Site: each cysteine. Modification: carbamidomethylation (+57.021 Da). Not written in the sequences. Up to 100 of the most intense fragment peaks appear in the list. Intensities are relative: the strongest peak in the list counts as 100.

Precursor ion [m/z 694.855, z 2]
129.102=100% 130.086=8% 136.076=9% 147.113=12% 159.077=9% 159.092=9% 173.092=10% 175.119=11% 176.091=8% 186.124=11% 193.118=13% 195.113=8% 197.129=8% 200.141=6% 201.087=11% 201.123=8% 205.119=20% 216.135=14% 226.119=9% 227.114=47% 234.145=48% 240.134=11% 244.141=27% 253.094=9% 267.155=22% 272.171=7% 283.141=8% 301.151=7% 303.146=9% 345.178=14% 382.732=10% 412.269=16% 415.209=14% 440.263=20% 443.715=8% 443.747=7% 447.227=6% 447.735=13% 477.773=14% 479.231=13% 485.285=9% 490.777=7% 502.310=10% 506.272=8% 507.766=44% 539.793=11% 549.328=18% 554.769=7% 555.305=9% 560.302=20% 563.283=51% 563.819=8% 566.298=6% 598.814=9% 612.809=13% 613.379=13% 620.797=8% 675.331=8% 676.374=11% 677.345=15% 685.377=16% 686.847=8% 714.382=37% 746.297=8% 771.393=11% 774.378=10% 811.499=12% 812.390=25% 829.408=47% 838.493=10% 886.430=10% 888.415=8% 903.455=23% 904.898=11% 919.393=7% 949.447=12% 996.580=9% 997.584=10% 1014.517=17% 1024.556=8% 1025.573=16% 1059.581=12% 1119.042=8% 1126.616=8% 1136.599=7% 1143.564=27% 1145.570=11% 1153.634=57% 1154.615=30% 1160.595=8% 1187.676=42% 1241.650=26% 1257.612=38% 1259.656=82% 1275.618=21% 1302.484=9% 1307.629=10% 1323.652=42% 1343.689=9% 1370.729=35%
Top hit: SRPVHHDGKENL - 99%
PTMs: none
Monoisotopic mass: 1387.6957 Da
Bond coverage: 9 of 11
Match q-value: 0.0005
Source protein: phytanoyl-CoA dioxygenase (phyh-1, O62514)
Species: Caenorhabditis elegans
Ion assignments:
- b2-NH3, 227.114
- b2, 244.141
- int. DGK, 301.151
- a4, 412.269
- b7++, 415.209
- b4, 440.263
- b8++, 443.715
- b9++, 507.766
- y5, 560.302
- b10-H2O++, 563.283
- b11-NH3++, 620.797
- y6, 675.331
- b6, 714.382
- y7, 812.390
- b7, 829.408
- b8, 886.430
- y8, 949.447
- b9, 1014.517
- b10, 1143.564
- y10, 1145.570
- b11, 1257.612

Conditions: The sample under study is from Caenorhabditis elegans. Conditions of this sample: strain: syp-4::ha(ie29); gfp::cosa-1(meIs8); genotype: HA-tagged SYP-4, GFP-tagged COSA-1; material: meiotic nuclei from germline; time: young adult (48 hours after L1); medium: peptone-enriched nematode growth medium with E. coli OP50; treatment: bait: anti-HA antibody (SYP-4::HA); extract: anti-HA immunoprecipitation, in-gel digestion. Digestion enzyme: chymotrypsin.